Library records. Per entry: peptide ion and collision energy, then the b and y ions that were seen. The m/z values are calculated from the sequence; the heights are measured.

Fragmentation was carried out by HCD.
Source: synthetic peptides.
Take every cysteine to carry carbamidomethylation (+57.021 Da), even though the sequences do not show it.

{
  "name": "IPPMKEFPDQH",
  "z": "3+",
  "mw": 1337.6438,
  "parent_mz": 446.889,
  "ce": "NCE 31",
  "peakList": [[156.077, 100, "y1"], [211.144, 14, "b2"], [248.611, 13, "y4(2+)"], [284.135, 15, "y2"], [322.145, 3, "y5(2+)"], [399.162, 7, "y3"], [450.714, 9, "y7(2+)"], [496.215, 48, "y4"], [516.234, 10, "y8(2+)"], [564.761, 68, "y9(2+)"], [613.287, 40, "y10(2+)"], [643.283, 15, "y5"], [772.326, 11, "y6"], [900.421, 14, "y7"], [1031.462, 5, "y8"], [1128.514, 2, "y9"]]
}

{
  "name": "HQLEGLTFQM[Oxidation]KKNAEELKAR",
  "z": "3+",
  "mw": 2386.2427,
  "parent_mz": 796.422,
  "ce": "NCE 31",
  "peakList": [[175.119, 16, "y1"], [246.156, 6, "y2"], [266.125, 100, "b2"], [374.251, 3, "y3"], [379.209, 19, "b3"], [487.335, 9, "y4"], [508.251, 12, "b4"], [529.801, 12, "y9(2+)"], [565.273, 3, "b5"], [593.849, 6, "y10(2+)"], [616.378, 9, "y5"], [667.366, 6, "y11(2+)"], [678.357, 9, "b6"], [729.382, 9, "b12(2+)"], [779.405, 16, "b7"], [786.404, 6, "b13(2+)"], [804.930, 6, "y13(2+)"], [816.457, 16, "y7"], [855.454, 12, "y14(2+)"], [911.996, 3, "y15(2+)"], [926.473, 6, "b8"], [930.500, 41, "y8"], [940.507, 22, "y16(2+)"], [1005.028, 25, "y17(2+)"], [1054.532, 6, "b9"], [1058.595, 28, "y9"], [1061.570, 69, "y18(2+)"], [1125.599, 31, "y19(2+)"], [1186.690, 9, "y10"]]
}

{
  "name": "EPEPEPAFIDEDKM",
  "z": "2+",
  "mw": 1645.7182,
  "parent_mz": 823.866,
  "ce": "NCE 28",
  "peakList": [[150.058, 2, "y1"], [227.103, 79, "b2"], [278.153, 12, "y2"], [356.145, 16, "b3"], [393.180, 11, "y3"], [453.198, 2, "b4"], [522.223, 9, "y4"], [533.250, 22, "y9(2+)"], [582.241, 3, "b5"], [637.250, 33, "y5"], [646.297, 47, "y11(2+)"], [710.819, 3, "y12(2+)"], [750.334, 25, "y6"], [759.345, 4, "y13(2+)"], [897.402, 24, "y7"], [968.439, 6, "y8"], [1010.483, 2, "b9"], [1065.492, 100, "y9"], [1125.510, 1, "b10"], [1194.535, 5, "y10"], [1254.552, 1, "b11"], [1291.588, 33, "y11"], [1369.579, 2, "b12"], [1420.630, 4, "y12"]]
}

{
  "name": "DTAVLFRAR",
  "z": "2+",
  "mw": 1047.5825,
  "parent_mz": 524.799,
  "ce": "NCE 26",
  "peakList": [[175.119, 10, "y1"], [217.082, 3, "b2"], [246.156, 2, "y2"], [288.119, 9, "b3"], [331.708, 2, "y5(2+)"], [381.243, 3, "y6(2+)"], [387.187, 8, "b4"], [402.257, 1, "y3"], [416.761, 6, "y7(2+)"], [467.285, 100, "y8(2+)"], [500.271, 3, "b5"], [549.326, 5, "y4"], [662.410, 9, "y5"], [761.478, 3, "y6"], [803.441, 4, "b7"], [832.515, 2, "y7"], [874.478, 6, "b8"]]
}

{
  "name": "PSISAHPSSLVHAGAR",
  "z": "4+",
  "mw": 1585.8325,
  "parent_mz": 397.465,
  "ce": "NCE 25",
  "peakList": [[175.119, 5, "y1"], [185.092, 18, "b2"], [256.140, 42, "y5(2+)"], [297.156, 21, "b6(2+)"], [303.178, 25, "y3"], [305.675, 6, "y6(2+)"], [332.186, 74, "y10(3+)"], [362.217, 1, "y7(2+)"], [374.215, 75, "y4"], [377.872, 15, "y11(3+)"], [385.208, 12, "b4"], [389.198, 1, "b8(2+)"], [401.551, 6, "y12(3+)"], [405.216, 11, "b12(3+)"], [405.733, 17, "y8(2+)"], [428.895, 1, "b13(3+)"], [430.562, 33, "y13(3+)"], [432.714, 7, "b9(2+)"], [449.249, 31, "y9(2+)"], [456.245, 9, "b5"], [468.257, 40, "y14(3+)"], [489.256, 12, "b10(2+)"], [497.267, 92, "y15(3+)"], [497.775, 100, "y10(2+)"], [511.274, 45, "y5"], [538.790, 8, "b11(2+)"], [566.305, 16, "y11(2+)"], [593.304, 13, "b6"], [601.823, 3, "y12(2+)"], [610.342, 15, "y6"], [645.339, 36, "y13(2+)"], [723.426, 3, "y7"], [810.458, 8, "y8"], [864.421, 1, "b9"], [897.490, 9, "y9"], [977.505, 8, "b10"], [994.543, 15, "y10"]]
}

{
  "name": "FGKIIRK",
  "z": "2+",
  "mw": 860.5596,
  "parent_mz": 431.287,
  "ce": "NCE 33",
  "peakList": [[147.113, 14, "y1"], [205.097, 7, "b2"], [265.195, 4, "y4(2+)"], [303.214, 7, "y2"], [329.242, 16, "y5(2+)"], [333.192, 7, "b3"], [357.753, 42, "y6(2+)"], [416.298, 42, "y3"], [446.276, 11, "b4"], [529.382, 100, "y4"], [559.360, 1, "b5"], [657.477, 22, "y5"], [714.498, 51, "y6"]]
}

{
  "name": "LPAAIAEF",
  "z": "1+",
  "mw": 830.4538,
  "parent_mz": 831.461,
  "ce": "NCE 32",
  "peakList": [[166.086, 1, "y1"], [211.144, 9, "b2"], [282.181, 19, "b3"], [295.129, 2, "y2"], [353.218, 100, "b4"], [366.166, 3, "y3"], [466.302, 25, "b5"], [537.340, 14, "b6"], [666.382, 10, "b7"], [718.377, 5, "y7"]]
}

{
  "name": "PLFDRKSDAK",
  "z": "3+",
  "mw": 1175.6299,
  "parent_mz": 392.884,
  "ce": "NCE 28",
  "peakList": [[147.113, 30, "y1"], [211.144, 20, "b2"], [218.150, 83, "y2"], [315.174, 1, "b5(2+)"], [333.177, 1, "y3"], [352.706, 8, "y6(2+)"], [358.213, 1, "b3"], [379.221, 2, "b6(2+)"], [410.220, 5, "y7(2+)"], [420.209, 3, "y4"], [422.737, 2, "b7(2+)"], [473.239, 2, "b4"], [480.251, 43, "b8(2+)"], [483.754, 78, "y8(2+)"], [515.769, 4, "b9(2+)"], [540.296, 100, "y9(2+)"], [548.304, 4, "y5"], [704.405, 2, "y6"], [819.432, 5, "y7"], [966.500, 2, "y8"]]
}

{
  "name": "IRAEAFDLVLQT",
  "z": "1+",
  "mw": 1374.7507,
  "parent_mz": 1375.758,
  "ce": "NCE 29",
  "peakList": [[270.192, 3, "b2"], [470.272, 10, "b4"], [541.309, 3, "b5"], [688.378, 5, "b6"], [803.405, 100, "b7"], [916.489, 5, "b8"], [1015.557, 5, "b9"], [1128.641, 5, "b10"], [1256.700, 22, "b11"]]
}

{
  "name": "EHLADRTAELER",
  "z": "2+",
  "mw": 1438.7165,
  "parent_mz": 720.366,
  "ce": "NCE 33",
  "peakList": [[175.119, 61, "y1"], [267.109, 46, "b2"], [304.162, 3, "y2"], [380.193, 23, "b3"], [417.246, 25, "y3"], [437.741, 43, "y7(2+)"], [451.230, 4, "b4"], [495.254, 4, "y8(2+)"], [512.246, 6, "b9(2+)"], [530.773, 5, "y9(2+)"], [546.288, 4, "y4"], [566.257, 14, "b5"], [568.788, 5, "b10(2+)"], [587.315, 8, "y10(2+)"], [617.325, 7, "y5"], [633.310, 5, "b11(2+)"], [655.844, 100, "y11(2+)"], [718.373, 16, "y6"], [722.358, 4, "b6"], [874.474, 15, "y7"], [894.443, 4, "b8"], [989.501, 3, "y8"], [1023.485, 20, "b9"], [1136.569, 8, "b10"], [1265.612, 28, "b11"]]
}

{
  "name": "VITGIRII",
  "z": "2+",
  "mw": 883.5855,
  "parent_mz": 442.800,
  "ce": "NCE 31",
  "peakList": [[132.102, 14, "y1"], [213.160, 35, "b2"], [245.186, 4, "y2"], [401.287, 2, "y3"], [514.371, 3, "y4"], [571.393, 18, "y5"], [672.440, 100, "y6"], [785.524, 8, "y7"]]
}

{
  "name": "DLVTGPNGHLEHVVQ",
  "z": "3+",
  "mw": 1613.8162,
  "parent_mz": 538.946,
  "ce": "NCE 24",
  "peakList": [[147.076, 10, "y1"], [229.118, 42, "b2"], [246.145, 8, "y2"], [328.187, 14, "b3"], [429.234, 5, "b4"], [482.272, 1, "y4"], [565.291, 8, "y10(2+)"], [593.802, 30, "y11(2+)"], [635.812, 5, "b12(2+)"], [644.326, 100, "y12(2+)"], [685.347, 5, "b13(2+)"], [693.860, 67, "y13(2+)"], [734.881, 1, "b14(2+)"]]
}

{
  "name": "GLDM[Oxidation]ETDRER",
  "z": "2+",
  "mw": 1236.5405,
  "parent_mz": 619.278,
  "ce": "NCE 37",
  "peakList": [[171.113, 58, "b2"], [175.119, 100, "y1"], [286.140, 56, "b3"], [304.162, 28, "y2"], [338.672, 47, "y5(2+)"], [403.194, 19, "y6(2+)"], [460.263, 61, "y3"], [476.711, 44, "y7(2+)"], [534.225, 14, "y8(2+)"], [575.290, 6, "y4"], [676.337, 11, "y5"], [805.380, 8, "y6"]]
}

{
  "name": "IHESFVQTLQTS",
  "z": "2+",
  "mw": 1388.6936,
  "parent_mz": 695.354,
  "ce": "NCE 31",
  "peakList": [[106.050, 46, "y1"], [207.098, 99, "y2"], [251.150, 65, "b2"], [335.156, 35, "y3"], [357.184, 11, "b6(2+)"], [380.193, 42, "b3"], [421.214, 25, "b7(2+)"], [467.225, 19, "b4"], [471.738, 52, "b8(2+)"], [528.280, 8, "b9(2+)"], [592.309, 6, "b10(2+)"], [614.293, 47, "b5"], [642.833, 13, "b11(2+)"], [677.346, 11, "y6"], [713.362, 100, "b6"], [841.420, 71, "b7"], [942.468, 84, "b8"], [1055.552, 41, "b9"], [1183.611, 19, "b10"]]
}